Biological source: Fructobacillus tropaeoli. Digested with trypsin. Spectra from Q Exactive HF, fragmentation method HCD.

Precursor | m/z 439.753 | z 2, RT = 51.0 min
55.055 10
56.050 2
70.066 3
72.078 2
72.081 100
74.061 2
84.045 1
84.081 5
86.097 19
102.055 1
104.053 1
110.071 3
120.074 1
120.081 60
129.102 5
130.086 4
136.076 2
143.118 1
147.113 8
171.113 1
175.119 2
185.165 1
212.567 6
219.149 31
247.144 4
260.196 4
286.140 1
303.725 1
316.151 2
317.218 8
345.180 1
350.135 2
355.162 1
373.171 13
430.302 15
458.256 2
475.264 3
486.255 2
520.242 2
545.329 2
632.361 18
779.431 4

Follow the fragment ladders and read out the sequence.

Precursor record: m/z 439.753 | charge 2+ | neutral mass 877.491 Da.

Series: y; read from: C-terminus; start: water plus a proton (19.018):
y1 147.113: +128.095 = K
y2 260.196: +113.083 = L/I
y3 317.218: +57.022 = G
y4 430.302: +113.084 = L/I
y5 545.329: +115.027 = D
y6 632.361: +87.032 = S
y7 779.431: +147.070 = F
Intact peptide (MH+) less the final y ion: 99.07 = V

Sequence matched: VFSDLGIK (theoretical mass 877.491 Da). Caveat: nothing in these steps tells L from I.

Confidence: high, 99%
Labelled peaks: {"72.081": "imm. V", "84.081": "imm. K-NH3", "86.097": "imm. L/I", "120.081": "imm. F", "129.102": "y1-H2O", "130.086": "y1-NH3", "143.118": "internal-LG-CO", "147.113": "y1", "171.113": "internal-LG", "219.149": "a2", "247.144": "b2", "260.196": "y2", "286.140": "internal-DLG", "316.151": "internal-SDL", "317.218": "y3", "350.135": "internal-FSD", "373.171": "internal-SDLG", "430.302": "y4", "545.329": "y5", "632.361": "y6", "779.431": "y7"}